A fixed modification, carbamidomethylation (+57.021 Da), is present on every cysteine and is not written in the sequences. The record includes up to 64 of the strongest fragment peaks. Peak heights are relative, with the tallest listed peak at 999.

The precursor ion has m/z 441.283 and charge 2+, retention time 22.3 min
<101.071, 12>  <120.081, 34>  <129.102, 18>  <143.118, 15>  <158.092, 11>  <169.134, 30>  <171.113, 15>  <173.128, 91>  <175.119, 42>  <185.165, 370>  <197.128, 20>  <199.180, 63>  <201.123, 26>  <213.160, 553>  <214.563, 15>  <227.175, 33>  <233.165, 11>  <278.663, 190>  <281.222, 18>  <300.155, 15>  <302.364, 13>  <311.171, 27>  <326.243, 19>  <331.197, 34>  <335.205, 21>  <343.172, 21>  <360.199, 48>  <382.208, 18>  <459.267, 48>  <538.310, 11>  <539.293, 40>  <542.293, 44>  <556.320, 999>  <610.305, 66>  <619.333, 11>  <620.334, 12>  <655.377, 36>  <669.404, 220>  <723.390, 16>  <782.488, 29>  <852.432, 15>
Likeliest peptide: VLIPVNAR
Assignment confidence: 99%
Calculated mass: 880.5494 Da
Intensity explained: 84%
Cleavages seen: 6 of 7
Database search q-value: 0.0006
Peak annotations: y1+ (175.119); y3+ (360.199); y4+ (459.267); y5+ (556.320); y5++ (278.663); y6+ (669.404); y6++ (335.205); y7+ (782.488); b2+ (213.160); b3+ (326.243); y1-NH3+ (158.092); y3-NH3+ (343.172); y5-NH3+ (539.293); a2+ (185.165); internal PV-CO (169.134); internal PV (197.128); internal LI-CO (199.180); internal LI (227.175); internal PVN (311.171); internal PVNA (382.208)

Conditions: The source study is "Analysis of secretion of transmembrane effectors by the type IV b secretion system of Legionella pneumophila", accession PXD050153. The sample analysed here came from Legionella pneumophila. Protein cleavage by trypsin. Spectra were recorded on Q Exactive using HCD fragmentation.